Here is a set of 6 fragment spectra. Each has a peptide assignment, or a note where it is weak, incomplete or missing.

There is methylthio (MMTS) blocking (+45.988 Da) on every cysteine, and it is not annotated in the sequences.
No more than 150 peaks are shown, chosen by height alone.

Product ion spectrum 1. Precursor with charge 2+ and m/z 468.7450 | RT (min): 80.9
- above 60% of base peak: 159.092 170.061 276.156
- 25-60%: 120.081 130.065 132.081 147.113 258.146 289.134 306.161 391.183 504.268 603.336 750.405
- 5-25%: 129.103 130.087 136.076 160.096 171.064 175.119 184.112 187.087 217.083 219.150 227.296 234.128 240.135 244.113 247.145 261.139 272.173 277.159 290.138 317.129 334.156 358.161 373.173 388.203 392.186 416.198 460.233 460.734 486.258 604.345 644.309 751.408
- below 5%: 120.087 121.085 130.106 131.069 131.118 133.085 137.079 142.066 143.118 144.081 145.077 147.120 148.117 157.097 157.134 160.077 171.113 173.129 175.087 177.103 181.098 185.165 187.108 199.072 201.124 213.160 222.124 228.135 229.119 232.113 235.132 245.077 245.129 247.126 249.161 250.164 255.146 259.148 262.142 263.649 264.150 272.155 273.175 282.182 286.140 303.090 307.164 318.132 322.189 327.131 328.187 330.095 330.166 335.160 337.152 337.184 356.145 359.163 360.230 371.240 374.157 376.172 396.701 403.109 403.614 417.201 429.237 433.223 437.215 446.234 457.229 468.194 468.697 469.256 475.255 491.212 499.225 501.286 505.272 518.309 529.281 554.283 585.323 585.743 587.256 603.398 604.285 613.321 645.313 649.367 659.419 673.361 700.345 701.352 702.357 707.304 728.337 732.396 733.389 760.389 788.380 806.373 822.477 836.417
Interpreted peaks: none made
Top candidate: no peptide assigned

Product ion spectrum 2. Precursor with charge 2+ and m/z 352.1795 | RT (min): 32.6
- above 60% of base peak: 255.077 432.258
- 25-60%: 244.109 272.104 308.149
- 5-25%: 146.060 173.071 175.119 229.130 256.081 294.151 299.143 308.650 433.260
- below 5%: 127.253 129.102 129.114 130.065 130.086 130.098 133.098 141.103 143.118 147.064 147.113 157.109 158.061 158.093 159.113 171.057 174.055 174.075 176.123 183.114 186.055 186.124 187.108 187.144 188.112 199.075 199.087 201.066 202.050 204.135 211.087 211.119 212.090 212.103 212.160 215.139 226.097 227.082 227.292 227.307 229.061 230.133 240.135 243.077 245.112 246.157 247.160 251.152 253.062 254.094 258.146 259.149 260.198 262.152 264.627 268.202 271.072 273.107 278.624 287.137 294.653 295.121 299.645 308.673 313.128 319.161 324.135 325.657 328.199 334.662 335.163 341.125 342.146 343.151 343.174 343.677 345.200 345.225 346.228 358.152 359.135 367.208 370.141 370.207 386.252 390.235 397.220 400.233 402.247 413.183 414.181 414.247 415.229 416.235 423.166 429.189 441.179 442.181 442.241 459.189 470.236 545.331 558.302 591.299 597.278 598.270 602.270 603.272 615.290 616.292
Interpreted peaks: none made
Top candidate: none found

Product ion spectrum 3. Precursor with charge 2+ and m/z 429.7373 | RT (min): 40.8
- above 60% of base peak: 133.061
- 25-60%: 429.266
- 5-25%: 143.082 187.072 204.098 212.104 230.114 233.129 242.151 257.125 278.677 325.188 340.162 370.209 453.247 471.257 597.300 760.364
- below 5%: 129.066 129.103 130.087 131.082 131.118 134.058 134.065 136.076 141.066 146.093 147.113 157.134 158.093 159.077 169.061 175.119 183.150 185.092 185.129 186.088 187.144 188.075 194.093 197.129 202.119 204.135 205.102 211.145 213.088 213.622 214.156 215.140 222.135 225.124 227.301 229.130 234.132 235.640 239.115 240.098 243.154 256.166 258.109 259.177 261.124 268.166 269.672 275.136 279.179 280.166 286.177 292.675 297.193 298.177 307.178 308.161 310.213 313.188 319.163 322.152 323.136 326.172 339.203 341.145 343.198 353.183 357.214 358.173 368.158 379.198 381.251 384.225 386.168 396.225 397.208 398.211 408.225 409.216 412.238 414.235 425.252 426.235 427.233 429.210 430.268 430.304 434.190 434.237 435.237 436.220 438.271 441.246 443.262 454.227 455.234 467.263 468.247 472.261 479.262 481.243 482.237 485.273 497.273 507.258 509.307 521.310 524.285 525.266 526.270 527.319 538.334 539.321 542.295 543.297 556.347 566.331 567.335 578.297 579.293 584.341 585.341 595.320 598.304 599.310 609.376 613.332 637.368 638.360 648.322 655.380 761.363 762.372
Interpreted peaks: none made
Top candidate: not identified

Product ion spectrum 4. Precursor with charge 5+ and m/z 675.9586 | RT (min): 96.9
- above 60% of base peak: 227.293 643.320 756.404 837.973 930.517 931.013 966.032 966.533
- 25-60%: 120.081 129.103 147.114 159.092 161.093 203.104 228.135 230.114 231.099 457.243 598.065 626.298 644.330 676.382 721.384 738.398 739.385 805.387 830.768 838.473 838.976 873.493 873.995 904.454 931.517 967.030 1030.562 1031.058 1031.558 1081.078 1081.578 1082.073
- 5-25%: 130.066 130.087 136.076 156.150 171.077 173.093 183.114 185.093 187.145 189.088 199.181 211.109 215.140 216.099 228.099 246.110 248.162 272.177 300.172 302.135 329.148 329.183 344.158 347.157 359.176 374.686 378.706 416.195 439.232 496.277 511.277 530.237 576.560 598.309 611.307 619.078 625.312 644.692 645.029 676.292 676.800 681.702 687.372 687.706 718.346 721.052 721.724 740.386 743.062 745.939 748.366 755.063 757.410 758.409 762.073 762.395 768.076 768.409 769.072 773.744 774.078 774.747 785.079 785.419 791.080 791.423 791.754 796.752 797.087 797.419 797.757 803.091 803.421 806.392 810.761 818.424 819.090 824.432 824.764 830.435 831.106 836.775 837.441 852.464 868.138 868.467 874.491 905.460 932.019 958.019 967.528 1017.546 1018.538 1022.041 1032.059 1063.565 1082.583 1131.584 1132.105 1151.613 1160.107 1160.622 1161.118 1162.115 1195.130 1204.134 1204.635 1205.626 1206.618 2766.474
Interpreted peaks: none made
Top candidate: unassigned

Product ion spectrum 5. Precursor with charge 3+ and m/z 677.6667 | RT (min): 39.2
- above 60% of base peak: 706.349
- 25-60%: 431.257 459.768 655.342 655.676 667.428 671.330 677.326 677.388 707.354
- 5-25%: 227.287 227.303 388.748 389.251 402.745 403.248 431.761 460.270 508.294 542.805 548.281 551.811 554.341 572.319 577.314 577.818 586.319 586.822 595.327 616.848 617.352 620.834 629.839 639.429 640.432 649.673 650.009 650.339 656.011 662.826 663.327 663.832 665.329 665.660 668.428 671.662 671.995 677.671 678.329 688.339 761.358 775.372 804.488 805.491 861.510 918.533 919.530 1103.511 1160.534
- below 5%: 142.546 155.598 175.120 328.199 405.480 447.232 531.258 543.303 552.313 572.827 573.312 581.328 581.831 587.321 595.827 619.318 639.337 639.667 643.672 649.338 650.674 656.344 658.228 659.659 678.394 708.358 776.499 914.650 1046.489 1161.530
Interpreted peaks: none made
Top candidate: not identified

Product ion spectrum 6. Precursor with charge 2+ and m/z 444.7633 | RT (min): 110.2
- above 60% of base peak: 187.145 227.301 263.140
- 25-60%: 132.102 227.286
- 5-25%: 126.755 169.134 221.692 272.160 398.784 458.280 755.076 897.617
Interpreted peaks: 132.102 y1 +I; 263.140 y2 +M
Top candidate: VSTPKIMI
Estimated confidence: 35%
Could also be: something else (65%)

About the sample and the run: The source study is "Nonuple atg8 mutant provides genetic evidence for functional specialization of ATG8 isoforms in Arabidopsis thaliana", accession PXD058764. Taxon: Arabidopsis thaliana. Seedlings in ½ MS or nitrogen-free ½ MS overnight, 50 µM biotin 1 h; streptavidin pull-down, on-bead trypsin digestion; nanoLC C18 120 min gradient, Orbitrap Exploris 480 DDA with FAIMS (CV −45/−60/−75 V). Experimental condition: strain: Col-0; material: seedlings, 7-day-old; extract: streptavidin pull-down of biotinylated proteins, on-bead trypsin digest. Peptides were generated by digestion with trypsin. For these measurements the instrument was Orbitrap Exploris 480 and fragmentation was done by HCD.